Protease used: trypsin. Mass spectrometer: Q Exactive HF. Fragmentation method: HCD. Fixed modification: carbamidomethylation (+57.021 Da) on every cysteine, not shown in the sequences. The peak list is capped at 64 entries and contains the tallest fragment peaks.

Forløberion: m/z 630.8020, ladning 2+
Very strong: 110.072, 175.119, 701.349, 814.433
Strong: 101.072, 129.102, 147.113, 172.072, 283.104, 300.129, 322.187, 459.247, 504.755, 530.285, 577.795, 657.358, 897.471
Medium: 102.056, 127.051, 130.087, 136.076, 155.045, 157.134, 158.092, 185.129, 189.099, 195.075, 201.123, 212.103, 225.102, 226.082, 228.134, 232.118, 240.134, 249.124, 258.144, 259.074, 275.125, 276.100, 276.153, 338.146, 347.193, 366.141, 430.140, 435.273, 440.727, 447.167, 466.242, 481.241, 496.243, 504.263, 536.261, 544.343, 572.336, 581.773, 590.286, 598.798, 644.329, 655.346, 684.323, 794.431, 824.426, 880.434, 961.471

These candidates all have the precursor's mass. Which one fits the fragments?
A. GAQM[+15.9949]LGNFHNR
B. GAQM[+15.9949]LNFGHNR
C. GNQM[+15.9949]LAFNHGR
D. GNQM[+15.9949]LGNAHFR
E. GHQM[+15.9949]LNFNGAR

Option D.

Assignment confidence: very high
Annotation:
immonium Q: 101.072
immonium H: 110.072
b2-NH3: 155.045
y1-NH3: 158.092
b2: 172.072
y1: 175.119
internal QM[+15.9949]: 276.100
b3-NH3: 283.104
b3: 300.129
y2: 322.187
b4-NH3: 430.140
b4: 447.167
y3: 459.247
y8++: 481.241
y4: 530.285
precursor-CH4SO++: 598.798
y5: 644.329
y6-NH3: 684.323
y6: 701.349
y7: 814.433
y8-CH4SO: 897.471
y8: 961.471